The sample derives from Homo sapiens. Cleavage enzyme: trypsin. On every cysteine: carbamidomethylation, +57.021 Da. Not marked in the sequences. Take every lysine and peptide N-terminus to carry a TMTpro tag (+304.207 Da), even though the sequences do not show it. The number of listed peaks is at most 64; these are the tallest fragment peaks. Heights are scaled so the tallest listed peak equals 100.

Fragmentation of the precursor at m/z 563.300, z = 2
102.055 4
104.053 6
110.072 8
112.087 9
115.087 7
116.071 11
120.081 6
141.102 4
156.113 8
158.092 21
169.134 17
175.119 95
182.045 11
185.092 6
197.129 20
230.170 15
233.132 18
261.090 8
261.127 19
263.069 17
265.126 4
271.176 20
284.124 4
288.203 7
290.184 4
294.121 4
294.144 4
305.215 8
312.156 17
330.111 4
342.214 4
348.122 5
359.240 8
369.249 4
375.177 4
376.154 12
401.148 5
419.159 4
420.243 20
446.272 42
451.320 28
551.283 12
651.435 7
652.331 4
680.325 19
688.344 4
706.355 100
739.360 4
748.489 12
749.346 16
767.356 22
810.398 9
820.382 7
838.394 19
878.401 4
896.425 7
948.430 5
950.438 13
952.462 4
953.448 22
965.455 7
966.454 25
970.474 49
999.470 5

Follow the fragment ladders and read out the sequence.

Charge 2+ and m/z 563.300 put the neutral mass of the precursor at 1124.585 Da.

The y ions, taken from the C-terminus, build up from water plus a proton (19.018):
y1 175.119: +156.101 = R
y2 288.203: +113.084 = L/I
y3 359.240: +71.037 = A
y4 446.272: +87.032 = S
y6 706.355: +260.083 = a mass that would fit E + M
Difference between MH+ and the last y ion: 419.24 = D with the terminal +304.21

b ions: N-terminus first, starting mass one proton (1.007):
b1 420.243: +419.236 = D with the terminal +304.21
b2 551.283: +131.040 = M
b3 680.325: +129.042 = E
b4 767.356: +87.031 = S
b5 838.394: +71.038 = A
The whole peptide (MH+ - H2O) lies 269.19 above the last b ion, matching a mass that would fit L/I + R

Matched peptide: DMESALR. Calculated mass: 1124.582 Da. Caveat: nothing in these steps tells L from I.

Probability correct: 0.99
Peak assignments:
y1+: 175.119
y2+: 288.203
y3+: 359.240
y4+: 446.272
y6+: 706.355
b1+: 420.243
b2+: 551.283
b3+: 680.325
b4+: 767.356
b5+: 838.394
y1-NH3+: 158.092
y2-NH3+: 271.176
y3-NH3+: 342.214
y6-H2O+: 688.344
b4-H2O+: 749.346
b5-H2O+: 820.382
a3+: 652.331
a4+: 739.360
a5+: 810.398
internal-ME: 261.090
internal-MES-H2O: 330.111
internal-MES: 348.122
internal-MESA: 419.159
E immonium: 102.055
M immonium: 104.053
R-NH3 immonium: 112.087
intact tag: 305.215